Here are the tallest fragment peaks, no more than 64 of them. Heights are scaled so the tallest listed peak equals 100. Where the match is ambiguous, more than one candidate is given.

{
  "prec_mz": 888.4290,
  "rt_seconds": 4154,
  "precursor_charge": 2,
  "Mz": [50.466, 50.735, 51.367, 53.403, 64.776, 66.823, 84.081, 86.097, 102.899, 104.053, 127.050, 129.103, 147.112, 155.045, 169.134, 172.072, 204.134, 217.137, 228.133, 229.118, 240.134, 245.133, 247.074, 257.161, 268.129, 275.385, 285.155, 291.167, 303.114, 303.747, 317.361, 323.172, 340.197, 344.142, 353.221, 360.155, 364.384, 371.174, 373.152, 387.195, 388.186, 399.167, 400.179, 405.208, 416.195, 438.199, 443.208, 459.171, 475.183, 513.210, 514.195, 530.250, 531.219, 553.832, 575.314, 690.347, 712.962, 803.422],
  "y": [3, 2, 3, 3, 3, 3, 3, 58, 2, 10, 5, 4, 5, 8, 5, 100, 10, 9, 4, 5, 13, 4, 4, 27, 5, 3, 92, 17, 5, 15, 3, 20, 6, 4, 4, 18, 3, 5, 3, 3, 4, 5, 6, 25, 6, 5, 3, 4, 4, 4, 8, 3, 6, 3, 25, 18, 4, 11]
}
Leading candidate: GNLMDIDDVIDGLNSGK, probability 99%
Modifications: none; Cleavages seen: 11 of 16; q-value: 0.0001; Species: Fructobacillus tropaeoli; Neutral mass: 1774.843 Da; Stretches of unproven order: G1-N2, I6-V9, G12-L13
Fragment ions: 84.081: immonium K-17; 86.097: immonium L/I; 104.053: immonium M; 129.103: y1-18; 147.112: y1; 155.045: b2-17; 172.072: b2; 204.134: y2; 217.137: internal-LM-28; 228.133: internal-NL; 229.118: internal-DI; 245.133: internal-LM; 247.074: internal-MD; 257.161: a3; 268.129: b3-17; 285.155: b3; 291.167: y3; 344.142: internal-DID; 360.155: internal-LMD; 387.195: y4-18; 388.186: y4-17; 399.167: b4-17; 400.179: internal-DGLN; 405.208: y4; 416.195: b4; 459.171: internal-DIDD; 475.183: internal-MDID; 513.210: b5-18; 514.195: b5-17; 531.219: b5; 575.314: y6; 690.347: y7; 803.422: y8

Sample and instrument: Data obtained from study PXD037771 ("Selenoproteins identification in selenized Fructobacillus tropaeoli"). The sample comes from Fructobacillus tropaeoli. Sample details: strain: CRL 2034; material: cell-free extract; medium: MRSf; time: 24 h growth; extract: size-exclusion chromatography selenium peak fraction, trypsin digest. Digestion of the proteins employed trypsin. Note that the data were acquired on Q Exactive HF with HCD fragmentation.